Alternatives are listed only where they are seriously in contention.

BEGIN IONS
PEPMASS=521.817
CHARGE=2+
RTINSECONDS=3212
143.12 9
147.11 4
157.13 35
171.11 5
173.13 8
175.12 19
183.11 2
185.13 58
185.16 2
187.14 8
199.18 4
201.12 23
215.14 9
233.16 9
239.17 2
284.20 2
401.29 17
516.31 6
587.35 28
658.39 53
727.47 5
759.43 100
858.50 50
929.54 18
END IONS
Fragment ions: 143.12 is AV-CO internal, 157.13 is a(2), 171.11 is AV internal, 173.13 is VT-CO internal, 175.12 is y(1), 183.11 is VT-H2O internal, 185.13 is b(2), 201.12 is VT internal, 284.20 is b(3), 401.29 is y(3), 516.31 is y(4), 587.35 is y(5), 658.39 is y(6), 759.43 is y(7), 858.50 is y(8), 929.54 is y(9)
Putative peptide: LAVTAADLLR, 0.99
Formula: C46H83N13O14 | Calculated monoisotopic mass: 1041.6182 Da | Intensity explained: 91% | Neutral mass: 1041.619 Da | Order taken from the database: none

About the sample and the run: The sample: organism: Homo sapiens; material: dental calculus (ancient). Proteins were subjected to digestion with trypsin. Instrument for these spectra: Q Exactive HF.